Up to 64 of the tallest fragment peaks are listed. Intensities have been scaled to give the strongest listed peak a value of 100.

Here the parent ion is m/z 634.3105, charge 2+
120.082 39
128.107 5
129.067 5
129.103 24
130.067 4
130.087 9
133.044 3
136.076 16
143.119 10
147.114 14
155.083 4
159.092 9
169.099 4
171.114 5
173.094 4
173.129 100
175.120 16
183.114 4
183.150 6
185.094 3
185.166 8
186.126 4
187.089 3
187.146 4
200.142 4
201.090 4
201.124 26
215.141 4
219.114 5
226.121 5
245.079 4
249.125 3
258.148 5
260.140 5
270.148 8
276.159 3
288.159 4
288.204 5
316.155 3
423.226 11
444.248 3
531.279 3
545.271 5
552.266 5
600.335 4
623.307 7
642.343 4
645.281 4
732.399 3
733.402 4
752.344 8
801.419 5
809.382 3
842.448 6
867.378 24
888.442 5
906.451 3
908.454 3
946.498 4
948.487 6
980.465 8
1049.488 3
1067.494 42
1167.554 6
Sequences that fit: {"SISLDEAEFEK": 0.99}
Molecular formula: C55H86N12O22; Precursor error: +6.7 ppm; Matched intensity: 62%; Bond coverage: 9 of 10; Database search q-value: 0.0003; Precursor neutral mass: 1266.606 Da
Matched peaks: 120.082 [F immonium], 129.103 [y1-H2O], 130.087 [y1-NH3], 147.114 [y1], 173.094 [internal EA-CO], 173.129 [a2], 183.114 [b2-H2O], 201.090 [internal EA], 201.124 [b2], 245.079 [internal DE], 258.148 [y2-H2O], 270.148 [b3-H2O], 276.159 [y2], 288.159 [b3], 423.226 [y3], 552.266 [y4], 623.307 [y5], 752.344 [y6], 867.378 [y7], 980.465 [y8], 1049.488 [y9-H2O], 1067.494 [y9]

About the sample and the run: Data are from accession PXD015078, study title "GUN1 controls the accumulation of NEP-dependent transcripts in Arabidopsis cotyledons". The biological material was derived from Arabidopsis thaliana. Soluble proteins from ground 6 DAS seedlings in HEPES buffer, short SDS-PAGE, in-gel trypsin digestion; nanoLC on a 40 cm C18 column, 60 min gradient, Q Exactive HF DDA (top 30). Experimental condition: strain: Col-0; genotype: wild type; material: seedlings (cotyledons); treatment: none (no lincomycin); time: 6 days after sowing; extract: soluble protein fraction. Digested with trypsin.